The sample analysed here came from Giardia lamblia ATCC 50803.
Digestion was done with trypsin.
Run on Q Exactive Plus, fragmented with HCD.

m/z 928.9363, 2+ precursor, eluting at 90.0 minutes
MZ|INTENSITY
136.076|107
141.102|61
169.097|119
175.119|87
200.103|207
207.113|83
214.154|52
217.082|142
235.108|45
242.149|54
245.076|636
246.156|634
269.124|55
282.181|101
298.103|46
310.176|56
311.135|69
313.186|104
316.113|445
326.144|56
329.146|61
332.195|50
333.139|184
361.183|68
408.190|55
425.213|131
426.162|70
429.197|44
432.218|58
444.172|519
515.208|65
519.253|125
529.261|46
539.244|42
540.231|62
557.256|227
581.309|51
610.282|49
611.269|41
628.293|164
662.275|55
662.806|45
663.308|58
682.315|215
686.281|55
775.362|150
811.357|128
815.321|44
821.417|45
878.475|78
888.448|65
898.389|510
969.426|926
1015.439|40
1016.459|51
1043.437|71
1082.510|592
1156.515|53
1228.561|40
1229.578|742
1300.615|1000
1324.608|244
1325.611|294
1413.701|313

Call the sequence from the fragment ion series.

The 2+ precursor at m/z 928.9363 corresponds to a neutral mass of 1855.858 Da.

y-ion ladder, read starting at the C-terminus, from H2O plus a proton (19.018):
y1 175.119: +156.101 = R
y2 246.156: +71.037 = A
y3 361.183: +115.027 = D
y4 432.218: +71.035 = A
y5 519.253: +87.035 = S
y6 682.315: +163.062 = Y
y7 811.357: +129.042 = E
y8 898.389: +87.032 = S
y9 969.426: +71.037 = A
y10 1082.510: +113.084 = L/I
y11 1229.578: +147.068 = F
y12 1300.615: +71.037 = A
y13 1413.701: +113.086 = L/I
Step from the final y ion to the whole peptide (MH+): 443.16 = a gap, left open

b series (read from the N-terminus; start 1.007, a proton):
b2 245.076: +244.069 = possibly D + E, or M(+15.99) + P
b3 316.113: +71.037 = A
b4 444.172: +128.059 = Q
b5 557.256: +113.084 = L/I
b6 628.293: +71.037 = A
b7 775.362: +147.069 = F
b8 888.448: +113.086 = L/I

Reading, N- to C-terminus: [244.069 Da]AQLAFLASEYSADAR (unresolved stretches are given as masses). L = Leu or Ile.

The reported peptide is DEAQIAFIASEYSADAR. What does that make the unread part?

DE weighs 244.070, for the gap of 244.069.
The whole peptide comes to 1855.859 Da, against 1855.858 measured.

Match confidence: 0.99
Fragment matches: 136.076 (imm(Y)), 175.119 (y1), 200.103 (internal-AQ), 214.154 (internal-QI-CO), 217.082 (a2), 242.149 (internal-QI), 245.076 (b2), 246.156 (y2), 298.103 (b3-H2O), 311.135 (internal-EAQ-H2O), 313.186 (internal-AQI), 316.113 (b3), 329.146 (internal-EAQ), 332.195 (internal-IAF), 361.183 (y3), 426.162 (b4-H2O), 432.218 (y4), 444.172 (b4), 519.253 (y5), 529.261 (a5), 539.244 (b5-H2O), 540.231 (b5-NH3), 557.256 (b5), 610.282 (b6-H2O), 611.269 (b6-NH3), 628.293 (b6), 682.315 (y6), 775.362 (b7), 811.357 (y7), 888.448 (b8), 898.389 (y8), 969.426 (y9), 1082.510 (y10), 1229.578 (y11), 1300.615 (y12), 1413.701 (y13)